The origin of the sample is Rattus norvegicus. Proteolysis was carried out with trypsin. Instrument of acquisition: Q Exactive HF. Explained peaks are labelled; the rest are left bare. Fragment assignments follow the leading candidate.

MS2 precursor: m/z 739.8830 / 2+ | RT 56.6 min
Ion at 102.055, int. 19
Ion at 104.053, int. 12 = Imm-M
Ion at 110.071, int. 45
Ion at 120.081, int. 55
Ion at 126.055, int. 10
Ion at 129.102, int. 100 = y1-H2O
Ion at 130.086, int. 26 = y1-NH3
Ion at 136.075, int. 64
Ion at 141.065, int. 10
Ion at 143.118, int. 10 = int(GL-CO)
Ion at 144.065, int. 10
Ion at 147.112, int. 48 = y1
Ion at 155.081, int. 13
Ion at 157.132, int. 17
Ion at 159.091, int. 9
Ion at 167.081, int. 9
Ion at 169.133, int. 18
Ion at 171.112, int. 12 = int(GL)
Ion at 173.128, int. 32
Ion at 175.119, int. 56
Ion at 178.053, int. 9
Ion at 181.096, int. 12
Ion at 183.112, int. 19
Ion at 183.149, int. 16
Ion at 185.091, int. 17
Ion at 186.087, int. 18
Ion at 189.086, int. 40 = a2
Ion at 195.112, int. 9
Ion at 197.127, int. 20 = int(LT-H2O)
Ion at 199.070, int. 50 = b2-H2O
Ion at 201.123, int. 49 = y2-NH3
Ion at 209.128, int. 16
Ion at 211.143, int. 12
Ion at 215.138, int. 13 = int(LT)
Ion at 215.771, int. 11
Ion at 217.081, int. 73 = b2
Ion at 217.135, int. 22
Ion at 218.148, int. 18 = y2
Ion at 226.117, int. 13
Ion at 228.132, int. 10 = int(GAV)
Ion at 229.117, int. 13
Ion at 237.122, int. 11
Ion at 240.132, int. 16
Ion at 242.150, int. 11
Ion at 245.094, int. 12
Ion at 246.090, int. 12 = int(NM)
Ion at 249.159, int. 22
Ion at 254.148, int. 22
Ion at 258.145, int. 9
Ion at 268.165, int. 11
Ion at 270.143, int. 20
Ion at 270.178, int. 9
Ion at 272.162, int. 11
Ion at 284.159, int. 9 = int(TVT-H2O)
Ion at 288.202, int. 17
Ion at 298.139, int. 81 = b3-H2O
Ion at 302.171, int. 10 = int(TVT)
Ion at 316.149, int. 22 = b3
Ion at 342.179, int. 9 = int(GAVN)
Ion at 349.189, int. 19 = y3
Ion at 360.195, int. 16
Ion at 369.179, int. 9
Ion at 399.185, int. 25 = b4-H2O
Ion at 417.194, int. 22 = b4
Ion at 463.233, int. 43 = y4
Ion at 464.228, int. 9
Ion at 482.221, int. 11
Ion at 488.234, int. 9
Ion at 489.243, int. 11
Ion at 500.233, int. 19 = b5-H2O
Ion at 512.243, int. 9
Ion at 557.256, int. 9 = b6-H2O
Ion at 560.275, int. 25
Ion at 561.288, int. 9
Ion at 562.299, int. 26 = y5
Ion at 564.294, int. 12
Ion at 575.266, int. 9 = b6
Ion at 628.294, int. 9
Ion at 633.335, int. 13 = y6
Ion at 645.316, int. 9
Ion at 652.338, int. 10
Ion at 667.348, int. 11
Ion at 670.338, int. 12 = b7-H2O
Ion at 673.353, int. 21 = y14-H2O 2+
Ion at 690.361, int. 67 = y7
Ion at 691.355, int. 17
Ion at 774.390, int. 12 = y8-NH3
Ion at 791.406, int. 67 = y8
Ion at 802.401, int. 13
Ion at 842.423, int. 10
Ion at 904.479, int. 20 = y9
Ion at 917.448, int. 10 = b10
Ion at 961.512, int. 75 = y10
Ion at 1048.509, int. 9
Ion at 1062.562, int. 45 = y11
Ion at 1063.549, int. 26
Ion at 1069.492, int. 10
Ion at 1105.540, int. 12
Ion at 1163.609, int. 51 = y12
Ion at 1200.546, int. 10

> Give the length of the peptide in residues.
15 residues long.

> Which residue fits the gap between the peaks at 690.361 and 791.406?
The gap comes to 101.045. The residue that fits is threonine (T), residue mass 101.048.

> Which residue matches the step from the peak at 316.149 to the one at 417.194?
Gap: 101.045 | Match: threonine (T) | Residue mass: 101.048

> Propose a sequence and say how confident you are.
DTVTTGLTGAVNMAK - 99%

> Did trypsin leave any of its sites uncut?
None.

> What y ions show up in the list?
y1, y2, y3, y4, y5, y6, y7, y8, y9, y10, y11 and y12.